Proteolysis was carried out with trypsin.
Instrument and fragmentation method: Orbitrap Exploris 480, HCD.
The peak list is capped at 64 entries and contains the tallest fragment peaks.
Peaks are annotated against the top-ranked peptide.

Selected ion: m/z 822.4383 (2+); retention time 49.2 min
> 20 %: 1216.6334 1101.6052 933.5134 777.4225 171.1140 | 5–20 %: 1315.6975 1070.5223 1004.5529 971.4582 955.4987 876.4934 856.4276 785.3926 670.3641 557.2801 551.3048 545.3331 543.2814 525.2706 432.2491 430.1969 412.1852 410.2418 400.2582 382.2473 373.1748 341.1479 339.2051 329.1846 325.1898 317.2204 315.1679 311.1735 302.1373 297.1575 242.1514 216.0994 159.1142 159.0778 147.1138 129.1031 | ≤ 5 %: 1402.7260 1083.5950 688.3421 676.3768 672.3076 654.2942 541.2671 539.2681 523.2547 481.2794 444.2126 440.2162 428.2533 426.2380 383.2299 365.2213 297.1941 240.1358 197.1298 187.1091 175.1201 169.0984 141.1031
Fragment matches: y1 at 147.11, y3 at 317.22, y4 at 432.25, y5 at 545.33, y6 at 676.38, y7 at 777.42, y8 at 876.49, y9 at 933.51, y10 at 1004.55, y11 at 1101.61, y11^2 at 551.30, y12 at 1216.63, y13 at 1315.70, y14 at 1402.73, b2 at 171.11, b3 at 242.15, b4 at 329.18, b5 at 428.25, b6 at 543.28, y1-18 at 129.10, y11-18 at 1083.60, b4-18 at 311.17, b5-18 at 410.24, b6-18 at 525.27, a5 at 400.26, PA-28 internal at 141.10, AS internal at 159.08, SV-28 internal at 159.11, PA internal at 169.10, SV internal at 187.11, GAS internal at 216.10, SVD internal at 302.14, GASV internal at 315.17, PAGV internal at 325.19, DPAG internal at 341.15, ASVD internal at 373.17, PAGVT internal at 426.24, PAGVTM internal at 557.28
Best hit: IGASVDPAGVTMIDAVK
Assignment confidence: very strong, 99%
Chemical formula: C71H122N18O24S
Calculated mass: 1642.8600 Da
Specificity: one end was not made by the enzyme
Residues the ladder does not order: I1-G2, A15-V16